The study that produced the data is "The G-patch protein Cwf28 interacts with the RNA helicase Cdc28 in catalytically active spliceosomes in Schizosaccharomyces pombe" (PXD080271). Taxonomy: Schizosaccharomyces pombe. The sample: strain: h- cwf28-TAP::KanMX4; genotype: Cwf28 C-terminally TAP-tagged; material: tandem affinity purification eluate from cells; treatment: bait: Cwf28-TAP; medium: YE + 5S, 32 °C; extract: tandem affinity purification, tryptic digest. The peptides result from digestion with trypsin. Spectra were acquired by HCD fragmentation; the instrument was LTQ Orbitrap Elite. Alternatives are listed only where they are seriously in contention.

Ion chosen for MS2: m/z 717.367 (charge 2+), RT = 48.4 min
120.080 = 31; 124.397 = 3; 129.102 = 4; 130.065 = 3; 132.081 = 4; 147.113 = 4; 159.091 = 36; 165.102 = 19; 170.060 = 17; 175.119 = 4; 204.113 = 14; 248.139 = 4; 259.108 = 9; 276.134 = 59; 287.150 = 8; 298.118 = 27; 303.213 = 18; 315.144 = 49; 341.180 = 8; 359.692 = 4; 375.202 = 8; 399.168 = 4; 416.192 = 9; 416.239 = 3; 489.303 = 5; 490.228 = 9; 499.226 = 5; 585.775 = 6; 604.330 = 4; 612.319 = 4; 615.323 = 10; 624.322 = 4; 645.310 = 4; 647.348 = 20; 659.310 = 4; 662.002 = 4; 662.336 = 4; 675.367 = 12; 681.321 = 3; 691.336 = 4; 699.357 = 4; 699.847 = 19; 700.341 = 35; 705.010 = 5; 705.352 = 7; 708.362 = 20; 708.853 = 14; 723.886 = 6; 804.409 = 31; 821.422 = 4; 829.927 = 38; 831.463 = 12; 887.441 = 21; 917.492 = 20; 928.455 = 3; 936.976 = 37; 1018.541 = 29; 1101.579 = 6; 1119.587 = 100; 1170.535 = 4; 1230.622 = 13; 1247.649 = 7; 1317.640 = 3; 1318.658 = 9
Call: WQTTIEADQTIK
Assignment confidence: 0.99
Other contenders: -
PTMs: none | Monoisotopic mass: 1432.7198 Da | Intensity explained: 47% | Bonds covered: 9 of 11 | Protein match: Small ribosomal subunit protein eS1B (rps102, O94438) | Residues: 117-128 | Organism: Schizosaccharomyces pombe | Order not shown by the fragments: Q9-I11
Peak assignments: y1-H2O 129.102, y1 147.113, Imm-W 159.091, a2 287.150, b2-NH3 298.118, b2 315.144, b3-NH3 399.168, b3 416.192, y4 489.303, b4-H2O 499.226, y5 604.330, b5-H2O 612.319, y11-H2O²⁺ 615.323, y11²⁺ 624.322, y6 675.367, p-H2O²⁺ 708.362, p-NH3²⁺ 708.853, y7 804.409, y8 917.492, y9 1018.541, y10-H2O 1101.579, y10 1119.587, y11-NH3 1230.622, y11 1247.649
Apparently also in the isolation window: FQVDPDKPNEFLAGTADKR [z=3] - y1 175.119, b2 276.134, y2 303.213, b3 375.202, b4 490.228, y6 647.348, y8 831.463, b10 1170.535